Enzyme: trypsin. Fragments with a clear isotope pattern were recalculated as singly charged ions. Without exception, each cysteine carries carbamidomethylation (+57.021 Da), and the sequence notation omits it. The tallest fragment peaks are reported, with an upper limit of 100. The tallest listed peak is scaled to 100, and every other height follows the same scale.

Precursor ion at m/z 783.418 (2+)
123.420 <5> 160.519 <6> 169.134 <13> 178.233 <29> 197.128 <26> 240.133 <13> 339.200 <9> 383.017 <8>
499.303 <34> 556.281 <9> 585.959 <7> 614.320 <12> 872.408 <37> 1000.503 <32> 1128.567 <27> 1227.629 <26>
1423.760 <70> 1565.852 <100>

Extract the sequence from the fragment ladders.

A neutral mass of 1564.821 Da follows from the precursor at m/z 783.418 with charge 2+.

y ladder, starting at 19.018 for water plus a proton, read from the C-terminus:
y ion 499.303: +480.285 = an unassigned stretch
y ion 614.320: +115.017 = maybe D
y ion 872.408: +258.088 = maybe E + E
y ion 1000.503: +128.095 = K
y ion 1128.567: +128.064 = Q
y ion 1227.629: +99.062 = V
y ion 1423.760: +196.131 = a gap (could be P + V, in either order)
Delta mass, final y ion to intact peptide (MH+): 142.07 = maybe A + A

The b series goes from the N-terminus, and its starting value is a proton (1.007):
b ion 240.133: +239.126 = an unassigned stretch
b ion 339.200: +99.067 = V

Across the two ladders, b 240.133 to the complement of y 1423.760: 97.06 = P

That gives {142.07}PVVQK{258.088}{115.017}{480.285}; these steps do not settle the rest.

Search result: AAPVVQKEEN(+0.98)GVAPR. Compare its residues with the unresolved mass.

142.07: AA, 142.074 by calculation
258.088: EE, 258.085 by calculation
115.017: N(+0.98), 115.027 by calculation
480.285: GVAPR, 480.281 by calculation
The whole peptide comes to 1564.821 Da, against 1564.821 measured.

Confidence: probable
Peak assignments: 499.303 (y5) | 614.320 (y6) | 872.408 (y8) | 1000.503 (y9) | 1128.567 (y10) | 1227.629 (y11) | 1423.760 (y13) | 240.133 (b3) | 339.200 (b4) | 556.281 (y10-NH3++) | 169.134 (internal PV-CO) | 197.128 (internal PV)